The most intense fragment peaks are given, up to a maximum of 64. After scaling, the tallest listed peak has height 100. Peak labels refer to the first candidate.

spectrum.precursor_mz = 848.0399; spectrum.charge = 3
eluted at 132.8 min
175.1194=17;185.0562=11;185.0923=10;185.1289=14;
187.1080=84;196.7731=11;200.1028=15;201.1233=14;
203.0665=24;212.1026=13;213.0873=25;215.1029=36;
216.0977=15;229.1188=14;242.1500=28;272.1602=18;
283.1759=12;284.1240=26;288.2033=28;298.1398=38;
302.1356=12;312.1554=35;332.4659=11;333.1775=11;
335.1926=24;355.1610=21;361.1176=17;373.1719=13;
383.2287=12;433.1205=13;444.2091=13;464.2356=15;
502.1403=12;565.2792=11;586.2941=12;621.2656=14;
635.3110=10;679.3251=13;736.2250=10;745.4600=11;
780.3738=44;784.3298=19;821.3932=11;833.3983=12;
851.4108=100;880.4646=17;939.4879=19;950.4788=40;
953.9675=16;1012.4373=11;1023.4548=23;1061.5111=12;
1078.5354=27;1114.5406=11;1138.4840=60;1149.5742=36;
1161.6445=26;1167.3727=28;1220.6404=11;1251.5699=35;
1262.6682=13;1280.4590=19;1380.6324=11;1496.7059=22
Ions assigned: 335.1926 y(3) +TSK; 464.2356 y(4) +E; 565.2792 y(5) +T; 679.3251 y(6) +N; 780.3738 y(7) +T; 851.4108 y(8) +A; 950.4788 y(9) +V; 1078.5354 y(10) +Q; 1149.5742 y(11) +A; 1262.6682 y(12) +L; 203.0665 b(2) +SD; 433.1205 b(4) +DD; 736.2250 b(7) +SSE; 1167.3727 b(11); 1280.4590 b(12) +I; 833.3983 y(8)-H2O; 1061.5111 y(10)-NH3; 185.0562 b(2)-H2O; 502.1403 b(5)-H2O; 272.1602 internal-VAT; 361.1176 internal-MND
Proposed sequence: SDDDSSEAMNDILAQVATNTETSK (prob. 0.99)
Modifications: none
Formula: C100H164N28O47S
Cleavages seen: 14 of 23
Protein match: AP-1 complex subunit gamma (ap1g1, A0A8C4HCM4)
Protein positions: 262-285
Protein's organism: Dicentrarchus labrax
Residues the ladder does not order: S1-D2, S5-E7, A8-D11, T22-K24

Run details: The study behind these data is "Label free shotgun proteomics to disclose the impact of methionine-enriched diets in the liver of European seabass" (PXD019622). Sample: Dicentrarchus labrax. Experimental condition: material: liver; time: 85 days of feeding. The protease here was trypsin. The experiment used Q Exactive as its mass spectrometer.